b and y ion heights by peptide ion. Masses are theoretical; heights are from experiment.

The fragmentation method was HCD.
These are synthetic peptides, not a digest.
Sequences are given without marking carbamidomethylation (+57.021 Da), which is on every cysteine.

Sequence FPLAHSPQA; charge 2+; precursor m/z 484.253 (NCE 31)
878.4519, 3 b8; 820.4312, 32 y8; 750.3933, 7 b7; 723.3784, 41 y7; 653.3406, 28 b6; 610.2944, 19 y6; 566.3085, 10 b5; 539.2573, 13 y5;
439.7296, 12 b8^2; 429.2496, 5 b4; 410.7192, 80 y8^2; 402.1983, 100 y4; 375.7003, 10 b7^2; 358.2125, 5 b3; 327.1739, 9 b6^2; 315.1663, 67 y3;
283.6579, 2 b5^2; 245.1284, 32 b2; 218.1135, 13 y2

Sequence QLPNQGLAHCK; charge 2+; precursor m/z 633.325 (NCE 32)
1137.5834, 6 y10; 1119.5364, 2 b10; 1024.4993, 98 y9; 927.4465, 13 y8; 813.4036, 8 y7; 685.3450, 26 y6; 638.3256, 1 b6; 628.3235, 5 y5;
581.3042, 2 b5; 569.2953, 7 y10^2; 560.2719, 2 b10^2; 515.2395, 15 y4; 512.7533, 100 y9^2; 464.2269, 4 y8^2; 453.2456, 2 b4; 444.2024, 15 y3;
307.1435, 19 y2; 242.1499, 20 b2; 147.1128, 52 y1

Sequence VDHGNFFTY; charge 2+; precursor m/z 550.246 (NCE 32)
918.4105, 8 b8; 817.3628, 39 b7; 670.2944, 100 b6; 523.2260, 33 b5; 459.7089, 5 b8^2; 409.1830, 12 b4; 352.1616, 30 b3; 335.6508, 1 b6^2;
283.1288, 61 y2; 182.0812, 98 y1

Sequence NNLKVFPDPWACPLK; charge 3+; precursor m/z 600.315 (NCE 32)
1329.6660, 1 y11; 1230.5975, 4 y10; 1083.5292, 12 y9; 1025.5415, 4 b9; 986.4764, 10 y8; 928.4887, 34 b8; 871.4495, 100 y7; 813.4617, 2 b7;
785.9261, 1 y13^2; 774.3967, 59 y6; 729.3841, 3 y12^2; 716.4090, 43 b6; 615.8024, 2 y10^2; 588.3174, 78 y5; 569.3406, 34 b5; 542.2682, 5 y9^2;
517.2803, 26 y4; 470.2722, 8 b4; 464.7480, 1 b8^2; 436.2284, 98 y7^2; 357.2496, 41 y3; 342.1772, 25 b3; 260.1969, 5 y2; 229.0931, 28 b2;
147.1128, 13 y1

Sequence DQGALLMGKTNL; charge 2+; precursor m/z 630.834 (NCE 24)
1017.5761, 50 y10; 1015.5241, 33 b10; 960.5547, 17 y9; 889.5176, 50 y8; 776.4335, 83 y7; 729.3600, 33 b7; 663.3494, 100 y6; 598.3195, 67 b6;
565.2872, 50 b11^2; 532.3090, 83 y5; 508.2657, 33 b10^2; 485.2354, 50 b5; 372.1514, 67 b4; 301.1143, 50 b3; 244.0928, 50 b2; 132.1019, 67 y1

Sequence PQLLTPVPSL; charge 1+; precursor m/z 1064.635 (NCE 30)
749.4556, 23 b7; 650.3872, 13 b6; 613.3555, 16 y6; 553.3344, 43 b5; 512.3079, 23 y5; 452.2867, 42 b4; 415.2551, 4 y4; 339.2027, 95 b3;
316.1867, 100 y3; 226.1186, 72 b2; 219.1339, 2 y2; 132.1019, 3 y1

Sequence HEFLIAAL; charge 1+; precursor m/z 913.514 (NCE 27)
782.4196, 60 b7; 711.3824, 78 b6; 647.4127, 3 y6; 640.3453, 86 b5; 527.2612, 100 b4; 414.1772, 46 b3; 387.2602, 2 y4; 274.1761, 1 y3;
267.1088, 44 b2

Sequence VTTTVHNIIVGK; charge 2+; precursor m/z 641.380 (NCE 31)
1182.6841, 8 y11; 1135.6470, 4 b11; 1081.6365, 39 y10; 1078.6255, 20 b10; 980.5887, 42 y9; 979.5571, 41 b9; 879.5411, 29 y8; 866.4730, 42 b8;
780.4727, 87 y7; 753.3890, 21 b7; 643.4138, 30 y6; 639.3461, 13 b6; 591.8457, 55 y11^2; 541.3218, 58 y10^2; 529.3708, 8 y5; 502.2871, 4 b5;
490.7980, 20 y9^2; 490.2822, 4 b9^2; 440.2742, 9 y8^2; 433.7402, 5 b8^2; 416.2867, 19 y4; 403.2187, 7 b4; 390.7400, 17 y7^2; 377.1981, 3 b7^2;
303.2027, 61 y3; 302.1711, 2 b3; 204.1343, 100 y2; 201.1234, 35 b2; 147.1128, 22 y1

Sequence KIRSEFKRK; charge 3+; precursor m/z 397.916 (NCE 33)
794.4519, 4 y6; 761.4304, 4 b6; 614.3621, 3 b5; 578.3773, 6 y4; 532.3222, 100 y8^2; 523.3169, 7 b8^2; 475.7802, 11 y7^2; 431.3089, 8 y3;
303.2139, 8 y2; 289.6923, 12 y4^2; 147.1128, 2 y1

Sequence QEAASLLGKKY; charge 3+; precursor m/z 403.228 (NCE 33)
879.5298, 6 y8; 808.4927, 25 y7; 721.4607, 19 y6; 608.3766, 81 y5; 513.8007, 12 b10^2; 495.2926, 100 y4; 487.2147, 5 b5; 475.7871, 20 y9^2;
440.2686, 30 y8^2; 438.2711, 14 y3; 404.7500, 39 y7^2; 400.1827, 3 b4; 361.2340, 13 y6^2; 329.1456, 5 b3; 310.1761, 79 y2; 304.6920, 21 y5^2;
258.1085, 9 b2; 248.1499, 6 y4^2; 182.0812, 25 y1